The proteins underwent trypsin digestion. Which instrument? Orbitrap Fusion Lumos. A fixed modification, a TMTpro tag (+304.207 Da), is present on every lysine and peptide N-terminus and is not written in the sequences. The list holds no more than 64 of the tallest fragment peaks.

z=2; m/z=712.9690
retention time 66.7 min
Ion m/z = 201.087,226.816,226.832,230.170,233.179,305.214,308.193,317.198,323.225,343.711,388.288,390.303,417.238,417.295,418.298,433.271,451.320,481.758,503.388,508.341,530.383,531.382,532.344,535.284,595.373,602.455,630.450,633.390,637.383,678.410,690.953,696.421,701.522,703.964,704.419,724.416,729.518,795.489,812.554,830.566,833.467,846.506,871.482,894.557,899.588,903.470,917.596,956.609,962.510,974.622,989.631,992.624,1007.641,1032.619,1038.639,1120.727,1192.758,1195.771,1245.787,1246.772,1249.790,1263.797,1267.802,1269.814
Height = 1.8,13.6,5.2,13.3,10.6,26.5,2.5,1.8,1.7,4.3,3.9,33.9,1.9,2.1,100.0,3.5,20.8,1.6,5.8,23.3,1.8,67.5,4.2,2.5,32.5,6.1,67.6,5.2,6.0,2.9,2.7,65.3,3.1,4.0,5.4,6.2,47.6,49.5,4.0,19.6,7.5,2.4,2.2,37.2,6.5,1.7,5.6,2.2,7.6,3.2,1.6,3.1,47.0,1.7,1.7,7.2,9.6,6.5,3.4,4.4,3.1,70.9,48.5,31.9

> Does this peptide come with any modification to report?
No modifications to list.

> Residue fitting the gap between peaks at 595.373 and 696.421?
With a residue mass of 101.048, threonine (T) matches the gap of 101.048.

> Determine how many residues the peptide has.
8 amino acid residues.

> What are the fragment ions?
305.214 = whole tag | 390.303 = a1 | 418.298 = b1 | 451.320 = y1 | 503.388 = a2 | 508.341 = y2 | 531.382 = b2 | 595.373 = y3 | 602.455 = a3 | 630.450 = b3 | 678.410 = y4-H2O | 696.421 = y4 | 701.522 = a4 | 703.964 = p-H2O++ | 729.518 = b4 | 795.489 = y5 | 812.554 = b5-H2O | 830.566 = b5 | 894.557 = y6 | 899.588 = b6-H2O | 917.596 = b6 | 956.609 = b7-H2O | 974.622 = b7 | 989.631 = y7-H2O | 1007.641 = y7

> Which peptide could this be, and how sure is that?
IIVVTSGK
Confidence in the match: 99%

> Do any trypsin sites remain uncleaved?
Missed cleavages: none.

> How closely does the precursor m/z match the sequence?
The calculated m/z comes out at 712.9702, for an error of -1.8 ppm.

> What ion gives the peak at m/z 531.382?
For m/z 531.382, the assignment is b2: the first 2 residues (II), charge 1+.

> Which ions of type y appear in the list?
y1, y2, y3, y4, y5, y6 and y7.